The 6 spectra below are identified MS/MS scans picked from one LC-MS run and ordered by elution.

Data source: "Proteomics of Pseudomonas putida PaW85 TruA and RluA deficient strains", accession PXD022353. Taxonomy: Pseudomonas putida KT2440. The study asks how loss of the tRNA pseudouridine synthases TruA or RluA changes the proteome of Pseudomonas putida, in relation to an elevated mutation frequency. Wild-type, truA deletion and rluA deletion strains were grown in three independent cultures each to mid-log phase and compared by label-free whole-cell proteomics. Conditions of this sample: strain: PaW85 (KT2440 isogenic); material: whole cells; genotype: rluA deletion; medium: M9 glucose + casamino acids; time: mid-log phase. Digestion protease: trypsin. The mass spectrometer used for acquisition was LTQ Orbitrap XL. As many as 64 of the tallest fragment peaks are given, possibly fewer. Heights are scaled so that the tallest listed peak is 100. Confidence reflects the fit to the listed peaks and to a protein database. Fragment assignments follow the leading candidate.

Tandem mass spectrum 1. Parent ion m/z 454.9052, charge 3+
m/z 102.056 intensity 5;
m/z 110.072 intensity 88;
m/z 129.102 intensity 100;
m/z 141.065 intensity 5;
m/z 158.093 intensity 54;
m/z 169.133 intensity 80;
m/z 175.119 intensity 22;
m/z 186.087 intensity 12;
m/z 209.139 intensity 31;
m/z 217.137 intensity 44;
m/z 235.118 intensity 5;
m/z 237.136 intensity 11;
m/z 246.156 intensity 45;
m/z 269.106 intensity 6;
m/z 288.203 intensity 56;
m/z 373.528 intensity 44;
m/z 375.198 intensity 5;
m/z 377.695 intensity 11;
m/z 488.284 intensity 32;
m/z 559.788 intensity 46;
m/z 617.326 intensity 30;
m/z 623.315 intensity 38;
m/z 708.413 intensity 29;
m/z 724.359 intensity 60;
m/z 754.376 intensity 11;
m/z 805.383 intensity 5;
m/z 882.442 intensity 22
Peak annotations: 175.119 y1, 246.156 y2, 375.198 y3, 488.284 y4, 617.326 y5, 754.376 y6, 377.695 y6^2+, 882.442 y7, 559.788 y9^2+, 373.528 y9^3+, 158.093 y1-17, 217.137 a2, 209.139 int HV-28, 237.136 int HV, 269.106 int MH, 102.056 Imm-E, 110.072 Imm-H
Best match: LMHVQHELEAR (90%)
Elemental formula: C58H95N19O17S
Cleavages seen: 8 of 10
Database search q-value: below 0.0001

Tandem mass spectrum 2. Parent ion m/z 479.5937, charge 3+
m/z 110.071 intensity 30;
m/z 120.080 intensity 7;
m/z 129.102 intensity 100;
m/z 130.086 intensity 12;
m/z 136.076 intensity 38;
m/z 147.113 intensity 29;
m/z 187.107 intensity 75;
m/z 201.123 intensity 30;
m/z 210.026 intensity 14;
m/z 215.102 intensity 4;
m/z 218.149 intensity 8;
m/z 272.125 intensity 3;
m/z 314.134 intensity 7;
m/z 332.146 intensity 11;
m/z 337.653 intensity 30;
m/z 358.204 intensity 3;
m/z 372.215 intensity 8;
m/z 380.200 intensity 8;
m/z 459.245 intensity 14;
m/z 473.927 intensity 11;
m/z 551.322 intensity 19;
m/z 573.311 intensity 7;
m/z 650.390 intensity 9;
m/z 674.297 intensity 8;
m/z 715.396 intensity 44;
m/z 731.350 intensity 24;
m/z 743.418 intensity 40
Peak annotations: 147.113 y1, 218.149 y2, 551.322 y5, 650.390 y6, 332.146 b3, 674.297 b7, 337.653 b7^2+, 129.102 y1-18, 130.086 y1-17, 201.123 y2-17, 314.134 b3-18, 110.071 Imm-H, 136.076 Imm-Y
Best match: HGHVGEGLVYAVAK (90%)
Elemental formula: C65H101N19O18
Cleavages seen: 6 of 13
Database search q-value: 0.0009

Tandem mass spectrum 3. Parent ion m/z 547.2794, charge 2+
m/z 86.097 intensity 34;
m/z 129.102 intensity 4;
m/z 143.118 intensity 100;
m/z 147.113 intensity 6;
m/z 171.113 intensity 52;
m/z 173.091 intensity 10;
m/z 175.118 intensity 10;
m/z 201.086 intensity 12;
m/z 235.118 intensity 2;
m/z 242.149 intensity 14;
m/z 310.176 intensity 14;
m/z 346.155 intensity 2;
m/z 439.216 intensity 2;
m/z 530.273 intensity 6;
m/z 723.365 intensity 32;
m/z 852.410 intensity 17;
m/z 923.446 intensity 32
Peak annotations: 147.113 y1, 310.176 y2, 439.216 y3, 723.365 y6, 852.410 y7, 923.446 y8, 171.113 b2, 242.149 b3, 129.102 y1-18, 143.118 a2, 173.091 int AE-28, 201.086 int AE, 86.097 Imm-L/I
Best match: GLAEGNLEYK (99%)
Elemental formula: C48H76N12O17
Cleavages seen: 6 of 9
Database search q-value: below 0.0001

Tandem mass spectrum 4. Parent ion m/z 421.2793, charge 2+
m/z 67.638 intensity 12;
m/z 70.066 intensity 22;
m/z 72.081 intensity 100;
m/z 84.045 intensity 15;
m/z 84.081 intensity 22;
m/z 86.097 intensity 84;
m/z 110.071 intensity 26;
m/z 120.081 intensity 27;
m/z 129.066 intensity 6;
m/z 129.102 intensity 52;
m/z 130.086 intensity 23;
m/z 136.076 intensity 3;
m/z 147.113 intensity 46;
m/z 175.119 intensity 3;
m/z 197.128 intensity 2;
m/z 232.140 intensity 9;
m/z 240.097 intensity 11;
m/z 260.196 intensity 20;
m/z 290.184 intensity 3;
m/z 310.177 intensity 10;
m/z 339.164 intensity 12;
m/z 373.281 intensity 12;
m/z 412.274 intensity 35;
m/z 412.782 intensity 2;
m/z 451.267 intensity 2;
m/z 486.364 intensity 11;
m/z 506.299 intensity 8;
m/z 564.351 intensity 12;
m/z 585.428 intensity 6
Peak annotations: 147.113 y1, 260.196 y2, 373.281 y3, 486.364 y4, 585.428 y5, 129.102 y1-18, 130.086 y1-17, 240.097 b2-17, 339.164 b3-17, 451.267 b4-18, 564.351 b5-18, 412.274 precursor-18^2+, 72.081 Imm-V, 84.045 Imm-Q-17, 84.081 Imm-K-17, 86.097 Imm-L/I
Best match: QQVLLIK (98%)
Elemental formula: C39H72N10O10
Cleavages seen: 5 of 6
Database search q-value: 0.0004

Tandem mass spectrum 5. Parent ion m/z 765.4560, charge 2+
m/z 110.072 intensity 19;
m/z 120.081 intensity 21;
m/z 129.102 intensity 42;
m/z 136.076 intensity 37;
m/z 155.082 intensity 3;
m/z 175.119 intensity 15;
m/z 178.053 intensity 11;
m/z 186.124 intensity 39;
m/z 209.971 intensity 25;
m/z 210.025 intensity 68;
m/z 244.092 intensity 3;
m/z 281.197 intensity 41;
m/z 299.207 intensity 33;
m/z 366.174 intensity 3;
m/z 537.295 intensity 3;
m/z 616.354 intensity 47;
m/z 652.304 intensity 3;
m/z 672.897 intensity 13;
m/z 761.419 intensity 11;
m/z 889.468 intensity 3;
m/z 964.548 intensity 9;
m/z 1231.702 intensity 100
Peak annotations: 175.119 y1, 964.548 y8, 1231.702 y11, 616.354 y11^2+, 672.897 y12^2+, 186.124 b2, 299.207 b3, 281.197 b3-18, 155.082 int PG, 136.076 Imm-Y
Best match: GKLPGLTELGLLYR (90%)
Elemental formula: C71H120N18O19
Cleavages seen: 4 of 13
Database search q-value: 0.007

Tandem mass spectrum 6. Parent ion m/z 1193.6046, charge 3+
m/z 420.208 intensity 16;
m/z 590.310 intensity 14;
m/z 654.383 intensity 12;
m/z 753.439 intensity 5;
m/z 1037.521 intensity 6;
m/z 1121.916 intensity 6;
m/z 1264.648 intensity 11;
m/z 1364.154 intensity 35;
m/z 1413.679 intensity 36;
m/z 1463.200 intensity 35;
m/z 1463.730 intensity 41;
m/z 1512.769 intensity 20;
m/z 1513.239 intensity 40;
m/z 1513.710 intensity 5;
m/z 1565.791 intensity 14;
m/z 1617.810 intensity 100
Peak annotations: 420.208 y4, 590.310 y6, 1037.521 y10, 1264.648 y12, 1565.791 y15, 1364.154 y27^2+, 1413.679 y28^2+, 1463.200 y29^2+, 1512.769 y30^2+, 1617.810 y32^2+, 654.383 b6, 753.439 b7
Best match: TDKPIVVVGSMRPGTAMSADGMLNLYNAVAVASDK (90%)
Elemental formula: C153H256N42O50S3
Cleavages seen: 10 of 34
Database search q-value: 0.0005